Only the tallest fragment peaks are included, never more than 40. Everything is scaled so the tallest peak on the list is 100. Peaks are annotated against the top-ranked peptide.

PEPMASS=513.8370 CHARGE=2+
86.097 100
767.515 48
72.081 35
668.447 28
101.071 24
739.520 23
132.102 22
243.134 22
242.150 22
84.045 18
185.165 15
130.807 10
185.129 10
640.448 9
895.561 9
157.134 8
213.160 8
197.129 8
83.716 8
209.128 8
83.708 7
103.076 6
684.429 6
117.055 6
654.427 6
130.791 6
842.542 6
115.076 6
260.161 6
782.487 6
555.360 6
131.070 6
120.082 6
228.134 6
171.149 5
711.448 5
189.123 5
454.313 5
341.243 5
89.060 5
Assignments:
132.10  y1+ +L
260.16  y2+ +Q
842.54  y7+
185.13  b2+ +IA
454.31  b4+ +LR
555.36  b5+ +T
668.45  b6+ +L
767.52  b7+ +V
895.56  b8+ +Q
242.15  y2-H2O+
243.13  y2-NH3+
711.45  y6-H2O+
157.13  a2+
640.45  a6+
739.52  a7+
185.17  internal LV-CO
213.16  internal LV
228.13  internal VQ
72.08  imm. V
84.05  imm. Q-NH3
86.10  imm. L/I
101.07  imm. Q
Candidates:
  IALRTLVQL (confidence 99%)
PTMs: none | Calculated mass: 1025.6597 Da | Error: -0.3 ppm | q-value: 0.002 | Protein match: Endoplasmic reticulum metallopeptidase 1 (ERMP1, Q7Z2K6) | Neutral mass: 1025.659 Da | Residues the ladder does not order: I1-A2, L3-R4

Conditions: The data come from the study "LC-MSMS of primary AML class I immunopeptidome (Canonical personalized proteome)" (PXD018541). Sample origin: Homo sapiens. Sample conditions: material: leukemic blasts; clinical group: acute myeloid leukemia; extract: MHC class I peptides. Which protease was used? None; the peptides were measured undigested. Acquisition was done on Q Exactive HF.